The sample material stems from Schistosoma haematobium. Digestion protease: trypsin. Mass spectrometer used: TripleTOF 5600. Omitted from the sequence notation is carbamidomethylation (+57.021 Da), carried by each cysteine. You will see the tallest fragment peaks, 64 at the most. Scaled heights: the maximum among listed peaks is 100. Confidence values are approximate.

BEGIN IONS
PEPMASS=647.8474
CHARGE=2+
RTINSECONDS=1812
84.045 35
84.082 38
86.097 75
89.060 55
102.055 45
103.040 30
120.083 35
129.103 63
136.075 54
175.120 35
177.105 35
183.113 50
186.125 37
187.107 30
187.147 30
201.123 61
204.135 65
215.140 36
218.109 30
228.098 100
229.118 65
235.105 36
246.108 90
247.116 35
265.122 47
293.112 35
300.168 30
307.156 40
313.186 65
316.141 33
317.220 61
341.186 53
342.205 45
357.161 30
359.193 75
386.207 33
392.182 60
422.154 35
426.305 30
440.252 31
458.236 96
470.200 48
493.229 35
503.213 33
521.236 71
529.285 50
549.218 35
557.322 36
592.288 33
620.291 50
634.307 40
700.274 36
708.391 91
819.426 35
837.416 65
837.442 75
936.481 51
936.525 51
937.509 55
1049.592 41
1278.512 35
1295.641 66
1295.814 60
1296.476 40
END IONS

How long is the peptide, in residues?
Length: 12 residues.

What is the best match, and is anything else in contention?
SGTLVEYEVIGK (very high)

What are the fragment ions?
m/z 204.135: y2
m/z 317.220: y3
m/z 708.391: y6
m/z 837.442: y7
m/z 1049.592: y9
m/z 246.108: b3
m/z 359.193: b4
m/z 129.103: y1-H2O
m/z 186.125: y2-H2O
m/z 187.107: y2-NH3
m/z 819.426: y7-H2O
m/z 228.098: b3-H2O
m/z 341.186: b4-H2O
m/z 440.252: b5-H2O
m/z 342.205: int(LVE)
m/z 392.182: int(VEY)
m/z 422.154: int(EYE)
m/z 84.045: imm E-H2O
m/z 84.082: imm K-NH3
m/z 86.097: imm L/I
m/z 102.055: imm E
m/z 136.075: imm Y

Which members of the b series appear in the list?
b3 and b4.

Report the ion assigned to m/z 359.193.
mz=359.193; ion=b4; description=the first 4 residues (SGTL), charge 1+